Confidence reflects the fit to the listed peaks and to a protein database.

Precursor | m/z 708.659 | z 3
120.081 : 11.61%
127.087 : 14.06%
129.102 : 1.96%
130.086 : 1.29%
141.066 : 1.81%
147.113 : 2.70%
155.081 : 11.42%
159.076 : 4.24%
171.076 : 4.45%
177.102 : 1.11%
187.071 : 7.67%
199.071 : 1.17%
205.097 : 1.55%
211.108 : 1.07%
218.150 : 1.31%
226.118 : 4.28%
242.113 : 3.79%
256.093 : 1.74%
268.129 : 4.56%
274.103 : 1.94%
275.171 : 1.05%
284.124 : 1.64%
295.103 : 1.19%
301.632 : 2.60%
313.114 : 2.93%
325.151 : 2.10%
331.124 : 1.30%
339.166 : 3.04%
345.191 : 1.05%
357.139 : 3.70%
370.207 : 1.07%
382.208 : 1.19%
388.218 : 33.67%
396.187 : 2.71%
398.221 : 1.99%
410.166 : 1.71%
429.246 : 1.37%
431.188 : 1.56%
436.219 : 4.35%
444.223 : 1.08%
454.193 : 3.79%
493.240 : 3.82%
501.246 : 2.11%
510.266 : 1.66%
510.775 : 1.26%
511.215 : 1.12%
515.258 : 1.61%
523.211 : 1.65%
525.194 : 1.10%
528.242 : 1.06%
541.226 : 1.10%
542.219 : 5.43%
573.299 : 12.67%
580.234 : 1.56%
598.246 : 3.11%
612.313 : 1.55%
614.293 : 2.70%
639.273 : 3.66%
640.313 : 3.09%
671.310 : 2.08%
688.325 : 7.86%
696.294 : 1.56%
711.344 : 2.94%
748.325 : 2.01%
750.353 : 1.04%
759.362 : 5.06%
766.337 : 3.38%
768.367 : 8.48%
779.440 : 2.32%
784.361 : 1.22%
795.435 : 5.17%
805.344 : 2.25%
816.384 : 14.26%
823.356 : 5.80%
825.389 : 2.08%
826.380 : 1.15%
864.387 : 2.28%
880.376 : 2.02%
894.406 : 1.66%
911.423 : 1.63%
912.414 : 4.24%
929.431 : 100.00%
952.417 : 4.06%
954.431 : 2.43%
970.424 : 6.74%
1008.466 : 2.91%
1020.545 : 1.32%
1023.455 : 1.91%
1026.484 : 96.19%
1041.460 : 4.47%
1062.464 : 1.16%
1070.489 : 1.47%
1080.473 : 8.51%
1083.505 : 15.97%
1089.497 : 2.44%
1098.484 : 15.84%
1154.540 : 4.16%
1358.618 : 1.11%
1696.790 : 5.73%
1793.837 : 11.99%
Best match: GESGPP[+15.9949]GPAGFAGPP[+15.9949]GADGQP[+15.9949]GAK (prob. 0.90)
Molecular formula: C90H134N26O34; Monoisotopic mass: 2122.9556 Da; Matched intensity: 86%; Precursor neutral mass: 2122.955 Da; Order not fixed by the main ion series: G1-E2, P8-A9, G19-Q20
Annotated peaks: 147.113 is y1, 218.150 is y2, 275.171 is y3, 388.218 is y4, 573.299 is y6, 688.325 is y7, 759.362 is y8, 816.384 is y9, 929.431 is y10, 1026.484 is y11, 1083.505 is y12, 1154.540 is y13, 1696.790 is y19, 1793.837 is y20, 187.071 is b2, 274.103 is b3, 331.124 is b4, 541.226 is b6, 598.246 is b7, 766.337 is b9, 823.356 is b10, 970.424 is b11, 1041.460 is b12, 1098.484 is b13, 129.102 is y1-H2O, 130.086 is y1-NH3, 370.207 is y4-H2O, 911.423 is y10-H2O, 1008.466 is y11-H2O, 256.093 is b3-H2O, 313.114 is b4-H2O, 410.166 is b5-H2O, 523.211 is b6-H2O, 580.234 is b7-H2O, 748.325 is b9-H2O, 805.344 is b10-H2O, 952.417 is b11-H2O, 1023.455 is b12-H2O, 1080.473 is b13-H2O, 159.076 is a2, 1070.489 is a13, 127.087 is int GP-CO, 155.081 is int GP, 171.076 is int P[+15.9949]G, 177.102 is int GF-CO, 205.097 is int GF, 211.108 is int PP[+15.9949], 226.118 is int GPA, 242.113 is int QP[+15.9949], 268.129 is int GPP[+15.9949], 325.151 is int GPP[+15.9949]G, 339.166 is int P[+15.9949]GPA, 357.139 is int P[+15.9949]GAD, 396.187 is int P[+15.9949]GPAG, 436.219 is int PP[+15.9949]GPA, 444.223 is int PAGFA, 454.193 is int PP[+15.9949]GAD, 493.240 is int PP[+15.9949]GPAG, 501.246 is int PAGFAG, 511.215 is int PP[+15.9949]GADG, 542.219 is int P[+15.9949]GADGQ, 120.081 is F immonium

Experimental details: Organism of origin: Xenopus laevis. Sample details: material: calvaria bone (frontoparietal); time: stage NF60 (metamorphic tadpole). The protease here was trypsin. Acquired on Q Exactive HF-X. Peaks come from MaxQuant's processed lists, in which most multiply charged fragments are given as 1+.